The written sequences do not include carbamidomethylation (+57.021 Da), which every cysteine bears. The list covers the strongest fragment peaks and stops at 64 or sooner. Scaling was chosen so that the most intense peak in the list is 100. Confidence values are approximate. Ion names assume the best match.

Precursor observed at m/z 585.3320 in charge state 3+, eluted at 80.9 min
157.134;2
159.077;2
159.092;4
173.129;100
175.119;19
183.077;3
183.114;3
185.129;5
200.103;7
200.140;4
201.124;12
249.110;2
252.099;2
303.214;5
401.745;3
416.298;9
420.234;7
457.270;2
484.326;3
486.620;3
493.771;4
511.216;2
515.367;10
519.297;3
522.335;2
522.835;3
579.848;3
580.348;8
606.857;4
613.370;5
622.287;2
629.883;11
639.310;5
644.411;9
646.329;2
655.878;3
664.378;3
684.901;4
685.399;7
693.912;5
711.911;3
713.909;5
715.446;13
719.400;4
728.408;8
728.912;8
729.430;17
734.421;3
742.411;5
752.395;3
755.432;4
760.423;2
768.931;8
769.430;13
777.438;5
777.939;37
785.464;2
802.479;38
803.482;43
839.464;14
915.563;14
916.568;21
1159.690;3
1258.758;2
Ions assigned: 175.12: y1 +R; 303.21: y2 +K; 416.30: y3 +L; 515.37: y4 +V; 644.41: y5 +E; 715.45: y6 +A; 802.48: y7 +S; 401.75: y7++; 915.56: y8 +I; 522.34: y9++ +K; 579.85: y10++ +D; 777.44: y14++; 201.12: b2 +SL; 200.14: y3-NH3++; 684.90: y12-NH3++; 768.93: y14-NH3++; 183.11: b2-H2O; 173.13: a2; 159.08: int. SA; 200.10: int. AQ; 685.40: y12-NH3++ isotope; 769.43: y14-NH3++ isotope
Candidate sequences:
1. SLD[Dehydrated]AQVDKISAEVLKR (80%)
2. SLDAQVD[Dehydrated]KISAEVLKR (5%)
3. other (15%)
Protein match: ATP synthase subunit b', chloroplastic (ATPF2, A8J785); Residues: 186-201; Protein's organism: Chlamydomonas reinhardtii

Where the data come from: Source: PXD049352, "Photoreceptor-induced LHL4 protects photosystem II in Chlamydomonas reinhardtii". The analysed material came from Chlamydomonas reinhardtii. Peptides were produced with trypsin as the protease. MS used: Orbitrap Exploris 480.